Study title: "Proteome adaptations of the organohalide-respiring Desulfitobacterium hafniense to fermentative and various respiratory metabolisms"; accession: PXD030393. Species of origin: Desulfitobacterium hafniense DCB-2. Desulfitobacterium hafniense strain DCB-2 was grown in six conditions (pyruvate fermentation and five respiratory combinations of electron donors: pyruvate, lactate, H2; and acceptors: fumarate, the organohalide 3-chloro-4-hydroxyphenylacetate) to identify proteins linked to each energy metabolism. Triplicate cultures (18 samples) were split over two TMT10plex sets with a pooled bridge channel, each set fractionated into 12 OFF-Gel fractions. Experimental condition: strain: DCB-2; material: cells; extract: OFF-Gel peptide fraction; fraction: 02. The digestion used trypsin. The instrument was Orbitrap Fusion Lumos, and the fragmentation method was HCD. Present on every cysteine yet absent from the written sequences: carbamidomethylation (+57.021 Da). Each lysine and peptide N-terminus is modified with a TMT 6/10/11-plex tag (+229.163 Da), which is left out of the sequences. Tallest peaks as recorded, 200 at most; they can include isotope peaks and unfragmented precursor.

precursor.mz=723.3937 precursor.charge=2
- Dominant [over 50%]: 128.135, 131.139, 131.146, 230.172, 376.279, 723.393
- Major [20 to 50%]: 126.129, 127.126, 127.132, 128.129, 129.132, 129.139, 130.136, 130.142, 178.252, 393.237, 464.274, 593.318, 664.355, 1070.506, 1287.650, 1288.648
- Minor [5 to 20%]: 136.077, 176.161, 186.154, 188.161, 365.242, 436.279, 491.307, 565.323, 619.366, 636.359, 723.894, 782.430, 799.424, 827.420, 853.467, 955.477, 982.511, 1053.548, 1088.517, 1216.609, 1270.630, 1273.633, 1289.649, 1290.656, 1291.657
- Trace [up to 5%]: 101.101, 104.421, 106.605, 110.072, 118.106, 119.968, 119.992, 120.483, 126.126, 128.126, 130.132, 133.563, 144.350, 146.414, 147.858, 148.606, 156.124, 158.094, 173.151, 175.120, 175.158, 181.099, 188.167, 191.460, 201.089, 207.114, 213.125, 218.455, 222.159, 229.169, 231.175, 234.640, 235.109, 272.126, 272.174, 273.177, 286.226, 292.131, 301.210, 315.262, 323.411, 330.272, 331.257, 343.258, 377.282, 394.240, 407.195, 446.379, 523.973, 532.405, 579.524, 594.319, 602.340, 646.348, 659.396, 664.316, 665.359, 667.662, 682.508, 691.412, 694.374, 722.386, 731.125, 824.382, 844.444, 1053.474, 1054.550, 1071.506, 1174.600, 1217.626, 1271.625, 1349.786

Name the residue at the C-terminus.
K (lysine).

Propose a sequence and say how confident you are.
1) YAEAYQDK (high, 99%)

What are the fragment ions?
y1: 376.28
y2: 491.31
y3: 619.37
y4: 782.43
y5: 853.47
y6: 982.51
y7: 1053.55
b1: 393.24
b2: 464.27
b3: 593.32
b4: 664.36
b5: 827.42
b6: 955.48
b7: 1070.51
y3-NH3: 602.34
b4-H2O: 646.35
b7-NH3: 1053.47
a1: 365.24
a2: 436.28
a3: 565.32
a4: 636.36
a5: 799.42
parent++: 723.39
AE internal: 201.09
AY-CO internal: 207.11
AY internal: 235.11
AEA internal: 272.13
YQ internal: 292.13
imm Y: 136.08
cleaved tag: 230.17
tag reporter: 126.13
tag reporter: 126.13
tag reporter: 127.13
tag reporter: 127.13
tag reporter: 128.13
tag reporter: 128.13
tag reporter: 128.14
tag reporter: 129.13
tag reporter: 129.14
tag reporter: 130.13
tag reporter: 130.14
tag reporter: 130.14
tag reporter: 131.14
tag reporter: 131.15
cleaved tag isotope: 231.18
y1 isotope: 377.28
b1 isotope: 394.24
b3 isotope: 594.32
b4 isotope: 665.36
parent++ isotope: 723.89
y7 isotope: 1054.55
b7 isotope: 1071.51

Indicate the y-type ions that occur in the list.
y1, y2, y3, y4, y5, y6 and y7.

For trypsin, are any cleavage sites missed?
Missed cleavages: none.

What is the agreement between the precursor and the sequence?
Referenced to the computed m/z of 723.3875, the error is +8.6 ppm.

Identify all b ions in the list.
b1, b2, b3, b4, b5, b6 and b7.